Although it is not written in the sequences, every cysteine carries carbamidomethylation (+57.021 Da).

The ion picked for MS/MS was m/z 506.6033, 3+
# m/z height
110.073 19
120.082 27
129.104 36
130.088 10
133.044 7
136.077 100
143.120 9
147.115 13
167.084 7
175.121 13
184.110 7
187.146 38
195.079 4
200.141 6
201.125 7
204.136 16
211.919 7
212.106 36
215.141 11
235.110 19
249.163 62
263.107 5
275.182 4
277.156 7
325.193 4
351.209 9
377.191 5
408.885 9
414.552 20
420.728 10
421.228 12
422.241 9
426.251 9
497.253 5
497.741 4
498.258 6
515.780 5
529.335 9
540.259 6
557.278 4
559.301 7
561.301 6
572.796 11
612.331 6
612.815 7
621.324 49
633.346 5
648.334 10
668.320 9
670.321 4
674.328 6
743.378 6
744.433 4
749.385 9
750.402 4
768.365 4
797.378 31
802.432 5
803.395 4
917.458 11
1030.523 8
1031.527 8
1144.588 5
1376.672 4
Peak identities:
- Imm-Y, 136.077
- a2, 249.163
- y11²⁺, 621.324
- int PN, 212.106
- y1-H2O, 129.104
- Imm-F, 120.082
- y11³⁺, 414.552
- Imm-H, 110.073
- y2, 204.136
- y1, 147.115
- y8, 917.458
- y10²⁺, 572.796
- y1-NH3, 130.088
- y3, 351.209
- y4, 422.241
- y9 M+1, 1031.527
- y9, 1030.523
- b2, 277.156
- y5, 559.301
- int PN-CO, 184.110
- y11-NH3²⁺, 612.815
- b9-NH3²⁺, 540.259
- y6, 674.328
- y9²⁺, 515.780
- y7, 802.432
- y10, 1144.588
Proposed peptide: LYPNIDKDHAFGK - 0.99
Modifications: none
Elemental formula: C70H104N18O20
Calculated monoisotopic mass: 1516.7674 Da
Explained intensity: 61%
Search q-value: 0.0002
Protein: Signal transducer and activator of transcription 1-alpha/beta (STAT1, P42224)
Protein positions: 667-679
Species: Homo sapiens
Neutral mass: 1516.788 Da
Peptide ends: one end was not made by the enzyme
Order not shown by the fragments: L1-Y2

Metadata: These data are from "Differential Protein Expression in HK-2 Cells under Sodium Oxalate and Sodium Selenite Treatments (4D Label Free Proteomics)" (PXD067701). Species: Homo sapiens. Experimental condition: strain: HK-2; material: cells. The digest was prepared with trypsin. Fragment spectra were generated by HCD and measured on Q Exactive.